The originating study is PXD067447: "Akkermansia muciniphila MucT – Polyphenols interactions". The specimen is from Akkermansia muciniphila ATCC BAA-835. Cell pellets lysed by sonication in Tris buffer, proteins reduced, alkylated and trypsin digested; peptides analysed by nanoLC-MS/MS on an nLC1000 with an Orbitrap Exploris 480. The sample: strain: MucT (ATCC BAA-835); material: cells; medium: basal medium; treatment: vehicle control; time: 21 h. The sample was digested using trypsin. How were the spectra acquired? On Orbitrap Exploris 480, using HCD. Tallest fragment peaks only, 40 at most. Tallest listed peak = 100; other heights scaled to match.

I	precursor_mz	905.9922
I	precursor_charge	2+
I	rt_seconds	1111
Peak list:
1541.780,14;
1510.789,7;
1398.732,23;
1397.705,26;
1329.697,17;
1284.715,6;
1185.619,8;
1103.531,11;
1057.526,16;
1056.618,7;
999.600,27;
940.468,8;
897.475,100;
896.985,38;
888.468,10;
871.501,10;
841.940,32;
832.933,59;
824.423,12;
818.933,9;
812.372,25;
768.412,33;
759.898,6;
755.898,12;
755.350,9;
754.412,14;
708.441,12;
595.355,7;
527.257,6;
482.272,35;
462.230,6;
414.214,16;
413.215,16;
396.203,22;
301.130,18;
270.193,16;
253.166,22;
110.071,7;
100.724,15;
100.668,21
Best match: LRPDLIYKGPMNHEK [fairly high]
Intensity explained: 68%; Backbone bonds with an ion: 11 of 14; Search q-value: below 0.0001; Protein's organism: Akkermansia muciniphila; Measured neutral mass: 1809.970 Da; Residues whose order the peaks leave open: L1-R2, P3-D4, P10-M11
Interpreted peaks:
y3 413.215
y4 527.257
y6 755.350
y7 812.372
y8 940.468
y9 1103.531
y11 1329.697
y13 1541.780
b2 270.193
b4 482.272
b5 595.355
b6 708.441
b7 871.501
b8 999.600
b9 1056.618
b11 1284.715
b13++ 768.412
b14++ 832.933
b2-NH3 253.166
b13-NH3++ 759.898
b14-NH3++ 824.423
precursor-H2O++ 896.985
precursor-NH3++ 897.475
int. KGPM 414.214
immonium H 110.071